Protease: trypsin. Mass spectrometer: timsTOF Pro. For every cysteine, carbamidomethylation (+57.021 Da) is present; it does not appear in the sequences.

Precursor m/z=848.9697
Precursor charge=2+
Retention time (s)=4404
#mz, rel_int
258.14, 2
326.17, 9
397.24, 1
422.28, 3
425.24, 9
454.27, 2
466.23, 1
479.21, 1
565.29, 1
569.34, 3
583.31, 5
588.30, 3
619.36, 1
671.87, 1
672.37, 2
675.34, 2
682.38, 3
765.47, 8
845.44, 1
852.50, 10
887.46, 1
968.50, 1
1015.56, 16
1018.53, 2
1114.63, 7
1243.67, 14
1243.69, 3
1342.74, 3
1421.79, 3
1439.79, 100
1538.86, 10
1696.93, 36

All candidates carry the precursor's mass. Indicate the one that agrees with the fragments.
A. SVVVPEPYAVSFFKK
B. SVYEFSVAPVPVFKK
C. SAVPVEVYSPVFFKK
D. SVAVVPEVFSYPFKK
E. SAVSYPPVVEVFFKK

Candidate C. Compare the matched b and y ions: 2 for A, 2 for B, 16 for C, 5 for D and 5 for E.

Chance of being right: 0.99
Assignments: b3 258.14 | int. PVE 326.17 | y3 422.28 | int. VPVE 425.24 | b5 454.27 | int. EVYS 479.21 | b6-18 565.29 | y4 569.34 | b6 583.31 | int. PVEVY 588.30 | int. PVFFK 619.36 | y11^2 671.87 | y11^2 13C 672.37 | int. PVEVYS 675.34 | b7 682.38 | y6 765.47 | b8 845.44 | y7 852.50 | y8 1015.56 | y9 1114.63 | y10 1243.67 | y11 1342.74 | y12-18 1421.79 | y12 1439.79 | y13 1538.86 | p 1696.93